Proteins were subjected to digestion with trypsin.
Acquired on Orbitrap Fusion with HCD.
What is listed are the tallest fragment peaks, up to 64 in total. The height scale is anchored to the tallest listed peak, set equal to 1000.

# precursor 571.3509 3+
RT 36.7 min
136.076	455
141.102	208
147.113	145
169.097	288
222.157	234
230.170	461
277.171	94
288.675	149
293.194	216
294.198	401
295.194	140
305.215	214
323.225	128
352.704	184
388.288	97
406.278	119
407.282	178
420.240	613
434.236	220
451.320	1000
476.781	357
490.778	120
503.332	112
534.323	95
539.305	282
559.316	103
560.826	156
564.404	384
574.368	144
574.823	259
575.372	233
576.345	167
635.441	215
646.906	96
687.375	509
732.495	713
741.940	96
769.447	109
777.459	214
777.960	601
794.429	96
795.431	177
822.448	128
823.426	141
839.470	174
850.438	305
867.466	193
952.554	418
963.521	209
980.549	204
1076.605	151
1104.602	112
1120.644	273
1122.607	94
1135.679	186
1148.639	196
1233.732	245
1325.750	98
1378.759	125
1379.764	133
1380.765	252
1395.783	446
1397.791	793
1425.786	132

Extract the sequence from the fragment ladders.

The precursor has m/z 571.3509 and charge 3+, which gives a neutral mass of 1711.031 Da.

y series, read from the C-terminus, beginning at water plus a proton (19.018):
y1 451.320: +432.302 = K(+304.21)
y2 564.404: +113.084 = L/I
y3 635.441: +71.037 = A
y4 732.495: +97.054 = P
Last y -> MH+ (whole peptide): 979.54 = an unresolved gap

b series | from N-terminus | start H+ (1.007):
b1 420.240: +419.233 = D with the terminal +304.21
b2 576.345: +156.105 = R
b4 867.466: +291.121 = possibly Q + Y
b5 980.549: +113.083 = L/I
b7 1148.639: +168.090 = possibly A + P
Step from the final b ion to the whole peptide (MH+ - H2O): 545.39 = possibly K(+304.21) + L/I

Reading, N- to C-terminus: [TMTpro]-DR<gap 291.121>LPALK[TMTpro] (unresolved stretches are given as masses). Leu and Ile weigh the same, so both are written L.

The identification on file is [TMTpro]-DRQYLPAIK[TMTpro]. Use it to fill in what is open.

QY accounts for the 291.121 gap (calc. 291.122).
The peptide's calculated mass is 1711.028 Da.

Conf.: 99%
Peak annotations: 451.320 [y1]; 732.495 [y4]; 420.240 [b1]; 687.375 [b3-NH3]; 136.076 [Y immonium]; 952.554 [a5]; 564.404 [y2]; 850.438 [b4-NH3]; 169.097 [PA internal]; 539.305 [b6^2]; 1120.644 [a7]; 574.823 [b7^2]; 434.236 [b4^2]; 635.441 [y3]; 305.215 [cleaved tag]; 963.521 [b5-NH3]; 141.102 [PA-CO internal]; 980.549 [b5]; 1148.639 [b7]; 867.466 [b4]; 352.704 [b3^2]; 839.470 [a4]; 576.345 [b2]; 288.675 [b2^2]; 490.778 [b5^2]; 559.316 [b2-NH3]; 646.906 [y8^2]